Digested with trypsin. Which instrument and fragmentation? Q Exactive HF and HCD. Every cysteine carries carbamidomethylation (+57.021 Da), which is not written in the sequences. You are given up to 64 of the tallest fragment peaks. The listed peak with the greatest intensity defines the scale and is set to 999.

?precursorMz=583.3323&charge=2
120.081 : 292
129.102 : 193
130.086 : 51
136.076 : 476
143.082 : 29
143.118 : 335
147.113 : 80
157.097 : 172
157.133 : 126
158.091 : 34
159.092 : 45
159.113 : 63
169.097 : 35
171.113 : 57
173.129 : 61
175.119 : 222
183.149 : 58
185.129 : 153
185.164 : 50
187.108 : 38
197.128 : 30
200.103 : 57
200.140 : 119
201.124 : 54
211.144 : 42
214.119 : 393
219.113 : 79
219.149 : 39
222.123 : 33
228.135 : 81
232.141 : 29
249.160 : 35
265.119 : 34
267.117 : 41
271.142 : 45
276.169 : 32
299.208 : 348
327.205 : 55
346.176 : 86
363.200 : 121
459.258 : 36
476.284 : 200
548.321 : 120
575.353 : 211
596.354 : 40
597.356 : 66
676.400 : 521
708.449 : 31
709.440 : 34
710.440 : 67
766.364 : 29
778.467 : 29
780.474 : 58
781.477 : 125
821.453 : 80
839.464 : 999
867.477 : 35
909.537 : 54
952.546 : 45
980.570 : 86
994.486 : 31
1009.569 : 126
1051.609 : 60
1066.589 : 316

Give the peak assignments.
- 175.119: y1 +R
- 276.169: y2 +T
- 363.200: y3 +S
- 476.284: y4 +L
- 575.353: y5 +V
- 676.400: y6 +T
- 839.464: y7 +Y
- 952.546: y8 +I
- 1009.569: y9 +G
- 1066.589: y10 +G
- 157.097: b2 +VG
- 214.119: b3 +G
- 327.205: b4 +I
- 158.091: y1-NH3
- 346.176: y3-NH3
- 459.258: y4-NH3
- 821.453: y7-H2O
- 129.102: a2
- 299.208: a4
- 143.118: GI-CO internal
- 171.113: GI internal
- 173.129: TV-CO internal
- 201.124: TV internal
- 228.135: GGI internal
- 265.119: YT internal
- 136.076: immonium Y

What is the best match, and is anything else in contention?
1. VGGIYTVLSTR	very strong, 99%

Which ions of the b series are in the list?
b2, b3 and b4.

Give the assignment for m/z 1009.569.
m/z 1009.569 is y9: the last 9 residues (GIYTVLSTR), charge 1+.

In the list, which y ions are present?
y1, y2, y3, y4, y5, y6, y7, y8, y9 and y10.

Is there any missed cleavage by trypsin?
Count: 0.